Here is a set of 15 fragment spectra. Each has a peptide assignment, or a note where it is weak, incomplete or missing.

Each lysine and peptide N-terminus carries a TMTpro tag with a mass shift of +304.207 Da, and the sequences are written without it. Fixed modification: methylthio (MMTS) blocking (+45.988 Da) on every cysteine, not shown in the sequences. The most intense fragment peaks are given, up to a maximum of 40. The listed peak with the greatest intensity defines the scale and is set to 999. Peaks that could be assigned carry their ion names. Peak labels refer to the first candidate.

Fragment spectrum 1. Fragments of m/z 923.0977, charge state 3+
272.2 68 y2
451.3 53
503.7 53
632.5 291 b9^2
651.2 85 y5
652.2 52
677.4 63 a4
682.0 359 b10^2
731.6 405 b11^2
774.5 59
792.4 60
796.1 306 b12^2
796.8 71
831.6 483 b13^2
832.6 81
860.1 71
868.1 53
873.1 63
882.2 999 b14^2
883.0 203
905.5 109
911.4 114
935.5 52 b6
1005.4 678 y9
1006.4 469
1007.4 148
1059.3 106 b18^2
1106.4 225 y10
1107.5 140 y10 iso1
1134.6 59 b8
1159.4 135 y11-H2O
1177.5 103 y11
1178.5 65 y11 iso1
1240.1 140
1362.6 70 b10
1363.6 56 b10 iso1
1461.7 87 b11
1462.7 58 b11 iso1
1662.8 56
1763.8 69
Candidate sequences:
#1 AEEATEAQEVVEATPEGACTEPR (0.90)
Monoisotopic mass: 2766.2649 Da
Backbone bonds with an ion: 10 of 22

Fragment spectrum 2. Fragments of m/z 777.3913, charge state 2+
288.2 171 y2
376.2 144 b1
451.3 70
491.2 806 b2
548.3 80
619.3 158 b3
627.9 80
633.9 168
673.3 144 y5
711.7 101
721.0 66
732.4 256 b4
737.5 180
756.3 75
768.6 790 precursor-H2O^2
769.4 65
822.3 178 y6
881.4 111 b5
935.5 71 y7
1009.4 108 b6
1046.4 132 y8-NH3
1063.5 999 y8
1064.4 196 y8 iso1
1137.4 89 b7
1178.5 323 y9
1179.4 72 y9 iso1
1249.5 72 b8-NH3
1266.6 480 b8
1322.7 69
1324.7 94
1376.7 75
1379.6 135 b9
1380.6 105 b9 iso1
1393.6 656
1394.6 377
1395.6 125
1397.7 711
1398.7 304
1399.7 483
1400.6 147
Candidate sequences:
#1 ADQLCQQELR (0.99)
Monoisotopic mass: 1552.7662 Da
Backbone bonds with an ion: 9 of 9

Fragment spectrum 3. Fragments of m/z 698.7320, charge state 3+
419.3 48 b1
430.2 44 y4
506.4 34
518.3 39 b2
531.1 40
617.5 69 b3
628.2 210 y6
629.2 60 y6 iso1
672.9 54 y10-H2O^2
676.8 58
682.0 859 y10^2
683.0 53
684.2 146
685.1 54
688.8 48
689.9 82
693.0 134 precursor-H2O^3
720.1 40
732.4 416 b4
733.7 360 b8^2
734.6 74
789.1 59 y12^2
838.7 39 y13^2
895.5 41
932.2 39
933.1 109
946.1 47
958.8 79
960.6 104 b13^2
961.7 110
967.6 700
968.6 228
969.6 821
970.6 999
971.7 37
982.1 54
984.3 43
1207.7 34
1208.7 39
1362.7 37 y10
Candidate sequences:
#1 NVVDSSQKPTPSAR (0.99)
Monoisotopic mass: 2093.1726 Da
Backbone bonds with an ion: 7 of 13

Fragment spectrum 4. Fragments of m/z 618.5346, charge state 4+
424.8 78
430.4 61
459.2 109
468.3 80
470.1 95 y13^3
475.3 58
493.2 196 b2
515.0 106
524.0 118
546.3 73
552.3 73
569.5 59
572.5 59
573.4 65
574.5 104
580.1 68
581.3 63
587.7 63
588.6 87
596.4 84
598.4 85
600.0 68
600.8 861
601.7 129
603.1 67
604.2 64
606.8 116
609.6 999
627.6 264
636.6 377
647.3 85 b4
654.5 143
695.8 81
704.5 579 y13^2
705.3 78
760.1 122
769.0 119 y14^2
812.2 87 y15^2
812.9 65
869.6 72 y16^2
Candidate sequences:
#1 STPGSNSEPSHHNSEGADNSR (0.90)
Monoisotopic mass: 2470.1030 Da
Backbone bonds with an ion: 6 of 20

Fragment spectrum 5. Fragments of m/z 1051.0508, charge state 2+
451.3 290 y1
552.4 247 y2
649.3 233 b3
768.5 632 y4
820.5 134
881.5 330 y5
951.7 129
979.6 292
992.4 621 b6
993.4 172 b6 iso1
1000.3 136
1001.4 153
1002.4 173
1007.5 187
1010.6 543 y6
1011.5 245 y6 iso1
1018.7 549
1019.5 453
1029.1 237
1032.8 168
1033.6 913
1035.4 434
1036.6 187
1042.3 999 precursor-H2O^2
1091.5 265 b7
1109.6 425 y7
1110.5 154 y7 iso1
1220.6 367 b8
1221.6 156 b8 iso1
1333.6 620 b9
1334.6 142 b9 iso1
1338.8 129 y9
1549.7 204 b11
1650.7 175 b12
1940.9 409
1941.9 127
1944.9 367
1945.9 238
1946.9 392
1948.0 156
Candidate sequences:
#1 NTENNDVEISETK (0.99)
Monoisotopic mass: 2100.0832 Da
Backbone bonds with an ion: 8 of 12

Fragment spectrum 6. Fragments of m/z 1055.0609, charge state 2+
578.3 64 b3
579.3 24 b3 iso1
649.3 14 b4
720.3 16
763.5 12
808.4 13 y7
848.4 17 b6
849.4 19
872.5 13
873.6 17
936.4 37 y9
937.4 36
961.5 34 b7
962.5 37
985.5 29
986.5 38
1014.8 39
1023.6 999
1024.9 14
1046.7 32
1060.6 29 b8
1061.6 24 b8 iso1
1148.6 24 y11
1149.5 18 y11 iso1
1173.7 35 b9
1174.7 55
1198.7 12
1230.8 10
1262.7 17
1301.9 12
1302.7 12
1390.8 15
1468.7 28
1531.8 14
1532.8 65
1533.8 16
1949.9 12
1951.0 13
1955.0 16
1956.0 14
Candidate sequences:
#1 TGDAAQIVIGAGINM(+15.99)AMR (0.50)
#2 TGDAAQIVIGAGINMAM(+15.99)R (0.40)
Localization is not certain.

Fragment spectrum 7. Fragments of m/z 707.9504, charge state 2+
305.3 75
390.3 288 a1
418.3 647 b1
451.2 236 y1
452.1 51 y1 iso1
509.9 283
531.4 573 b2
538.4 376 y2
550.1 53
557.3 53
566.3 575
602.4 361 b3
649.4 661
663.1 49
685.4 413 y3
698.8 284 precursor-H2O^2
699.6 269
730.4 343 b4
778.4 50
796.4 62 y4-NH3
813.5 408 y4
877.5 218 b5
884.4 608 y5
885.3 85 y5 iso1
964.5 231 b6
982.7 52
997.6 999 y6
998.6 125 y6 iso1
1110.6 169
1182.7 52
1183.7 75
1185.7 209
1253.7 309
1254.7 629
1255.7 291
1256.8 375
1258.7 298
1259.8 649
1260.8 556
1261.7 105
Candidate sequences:
#1 IIAQFSK (0.99)
Monoisotopic mass: 1413.8841 Da
Backbone bonds with an ion: 6 of 6

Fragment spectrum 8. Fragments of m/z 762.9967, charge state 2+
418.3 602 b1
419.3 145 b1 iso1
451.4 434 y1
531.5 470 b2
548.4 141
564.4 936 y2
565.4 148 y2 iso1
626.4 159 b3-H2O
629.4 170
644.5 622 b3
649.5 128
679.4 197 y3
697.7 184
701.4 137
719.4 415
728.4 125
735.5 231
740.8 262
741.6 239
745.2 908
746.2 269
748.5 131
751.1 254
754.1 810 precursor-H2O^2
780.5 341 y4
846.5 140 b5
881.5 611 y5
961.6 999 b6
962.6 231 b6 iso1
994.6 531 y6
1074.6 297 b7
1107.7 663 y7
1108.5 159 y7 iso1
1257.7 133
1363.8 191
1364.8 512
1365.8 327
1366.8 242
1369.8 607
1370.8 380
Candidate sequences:
#1 LLLTTDLK (0.99)
Monoisotopic mass: 1523.9784 Da
Backbone bonds with an ion: 7 of 7

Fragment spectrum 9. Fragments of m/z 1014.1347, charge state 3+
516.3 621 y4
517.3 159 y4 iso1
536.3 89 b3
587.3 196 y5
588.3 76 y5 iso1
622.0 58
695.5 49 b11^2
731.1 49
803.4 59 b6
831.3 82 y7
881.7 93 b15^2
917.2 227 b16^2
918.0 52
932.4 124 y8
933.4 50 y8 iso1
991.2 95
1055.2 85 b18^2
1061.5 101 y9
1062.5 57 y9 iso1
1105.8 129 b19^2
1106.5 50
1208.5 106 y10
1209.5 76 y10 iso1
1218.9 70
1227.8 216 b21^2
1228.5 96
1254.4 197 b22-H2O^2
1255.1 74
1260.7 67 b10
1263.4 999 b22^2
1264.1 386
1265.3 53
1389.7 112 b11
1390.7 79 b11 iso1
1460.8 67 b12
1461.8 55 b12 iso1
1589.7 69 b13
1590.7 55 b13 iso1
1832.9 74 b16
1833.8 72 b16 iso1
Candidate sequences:
#1 GSSPGIQDTLEAEDGAFETDEAPEDR (0.99)
Monoisotopic mass: 3039.3754 Da
Backbone bonds with an ion: 13 of 25

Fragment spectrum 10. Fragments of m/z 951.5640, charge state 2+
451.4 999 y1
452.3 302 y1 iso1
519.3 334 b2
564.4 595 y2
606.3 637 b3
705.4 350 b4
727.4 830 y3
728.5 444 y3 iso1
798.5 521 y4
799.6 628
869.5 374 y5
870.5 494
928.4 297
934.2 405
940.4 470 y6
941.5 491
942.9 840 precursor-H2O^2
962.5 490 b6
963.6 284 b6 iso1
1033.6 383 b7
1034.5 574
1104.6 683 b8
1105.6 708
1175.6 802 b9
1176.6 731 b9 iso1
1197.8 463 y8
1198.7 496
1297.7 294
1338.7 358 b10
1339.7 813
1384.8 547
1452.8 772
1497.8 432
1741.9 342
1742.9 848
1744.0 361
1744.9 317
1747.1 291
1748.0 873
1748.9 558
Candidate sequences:
#1 TLSVQEAAAYLK (0.99)
Monoisotopic mass: 1901.1119 Da
Backbone bonds with an ion: 9 of 11

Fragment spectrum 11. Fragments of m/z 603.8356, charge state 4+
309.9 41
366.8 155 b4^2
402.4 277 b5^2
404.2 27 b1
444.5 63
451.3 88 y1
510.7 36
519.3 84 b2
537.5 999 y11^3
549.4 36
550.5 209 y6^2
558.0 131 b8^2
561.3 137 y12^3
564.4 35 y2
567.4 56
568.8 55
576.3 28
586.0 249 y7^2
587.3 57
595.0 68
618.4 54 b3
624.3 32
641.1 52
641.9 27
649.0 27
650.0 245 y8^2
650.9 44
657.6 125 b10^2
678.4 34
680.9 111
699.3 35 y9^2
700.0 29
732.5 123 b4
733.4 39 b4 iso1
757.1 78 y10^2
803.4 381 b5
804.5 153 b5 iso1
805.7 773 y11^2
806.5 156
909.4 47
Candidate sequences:
#1 VDVNAPDVQAPDWHLK (0.99)
Monoisotopic mass: 2411.3094 Da
Backbone bonds with an ion: 12 of 15

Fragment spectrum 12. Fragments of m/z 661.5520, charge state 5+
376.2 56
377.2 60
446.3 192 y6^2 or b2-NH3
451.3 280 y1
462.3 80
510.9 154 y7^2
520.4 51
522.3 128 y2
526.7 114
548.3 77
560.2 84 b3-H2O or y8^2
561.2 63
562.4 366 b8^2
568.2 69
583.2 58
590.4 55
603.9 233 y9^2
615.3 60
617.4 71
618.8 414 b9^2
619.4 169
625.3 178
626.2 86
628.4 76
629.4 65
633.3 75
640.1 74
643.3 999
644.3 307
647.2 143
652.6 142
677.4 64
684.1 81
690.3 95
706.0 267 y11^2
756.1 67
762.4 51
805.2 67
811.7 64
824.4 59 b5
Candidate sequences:
#1 SADFVVEAIGDDVGTLGFSVEGPSQAK (0.90)
Monoisotopic mass: 3302.7167 Da
Backbone bonds with an ion: 8 of 26

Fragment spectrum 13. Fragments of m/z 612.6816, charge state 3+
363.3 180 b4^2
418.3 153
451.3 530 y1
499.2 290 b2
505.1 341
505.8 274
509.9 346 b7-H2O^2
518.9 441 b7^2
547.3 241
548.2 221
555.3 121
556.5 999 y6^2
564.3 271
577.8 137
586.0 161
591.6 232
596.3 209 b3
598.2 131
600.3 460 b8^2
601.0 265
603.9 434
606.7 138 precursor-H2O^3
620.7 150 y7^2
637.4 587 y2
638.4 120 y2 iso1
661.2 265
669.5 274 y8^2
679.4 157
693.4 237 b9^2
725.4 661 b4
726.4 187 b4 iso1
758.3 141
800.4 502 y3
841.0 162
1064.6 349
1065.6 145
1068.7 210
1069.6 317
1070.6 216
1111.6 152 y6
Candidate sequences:
#1 GHPEPTIYWK (0.99)
Monoisotopic mass: 1835.0227 Da
Backbone bonds with an ion: 6 of 9

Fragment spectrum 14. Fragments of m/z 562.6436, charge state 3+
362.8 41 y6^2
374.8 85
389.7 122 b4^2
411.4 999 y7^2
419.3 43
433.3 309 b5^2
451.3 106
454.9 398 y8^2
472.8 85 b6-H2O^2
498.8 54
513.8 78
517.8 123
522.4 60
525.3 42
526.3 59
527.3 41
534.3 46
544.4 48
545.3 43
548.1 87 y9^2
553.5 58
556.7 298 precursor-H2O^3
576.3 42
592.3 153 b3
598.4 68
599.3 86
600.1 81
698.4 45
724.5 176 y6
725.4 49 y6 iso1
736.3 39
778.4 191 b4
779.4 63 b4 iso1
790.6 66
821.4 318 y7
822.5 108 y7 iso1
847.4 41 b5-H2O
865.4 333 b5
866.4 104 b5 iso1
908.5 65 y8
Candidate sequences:
#1 ESAWSPPPIEIR (0.90)
Monoisotopic mass: 1684.9109 Da
Backbone bonds with an ion: 4 of 11

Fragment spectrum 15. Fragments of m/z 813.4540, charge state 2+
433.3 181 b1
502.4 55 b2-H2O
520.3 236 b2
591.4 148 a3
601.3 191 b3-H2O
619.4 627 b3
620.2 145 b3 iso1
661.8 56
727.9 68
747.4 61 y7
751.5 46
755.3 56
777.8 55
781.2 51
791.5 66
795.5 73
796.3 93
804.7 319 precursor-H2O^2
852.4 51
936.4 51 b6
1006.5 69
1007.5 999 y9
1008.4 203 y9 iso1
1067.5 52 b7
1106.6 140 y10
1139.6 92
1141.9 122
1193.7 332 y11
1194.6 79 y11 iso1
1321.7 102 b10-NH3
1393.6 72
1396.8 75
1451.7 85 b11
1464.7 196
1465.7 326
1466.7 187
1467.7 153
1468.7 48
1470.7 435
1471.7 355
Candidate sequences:
#1 QSVPYGMATVIR (0.99)
Monoisotopic mass: 1624.8932 Da
Backbone bonds with an ion: 7 of 11

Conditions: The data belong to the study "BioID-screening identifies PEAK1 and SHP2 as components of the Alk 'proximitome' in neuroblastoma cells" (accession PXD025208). The biological source of the sample is Homo sapiens. Streptavidin pull-down of biotinylated proteins, on-bead LysC/trypsin digestion, TMTpro 16-plex labelling, high-pH reversed-phase fractionation into 5 fractions; nanoLC C18 on Orbitrap Fusion Lumos, SPS-MS3 reporter quantitation. Sample conditions: strain: neuroblastoma cell line expressing inducible ALK-BirA*; material: cells; extract: streptavidin pull-down of biotinylated proteins. Digestion was done with trypsin. The spectra come from Orbitrap Fusion Lumos, and fragmentation was by CID. Fragment tolerance: 0.5 m/z.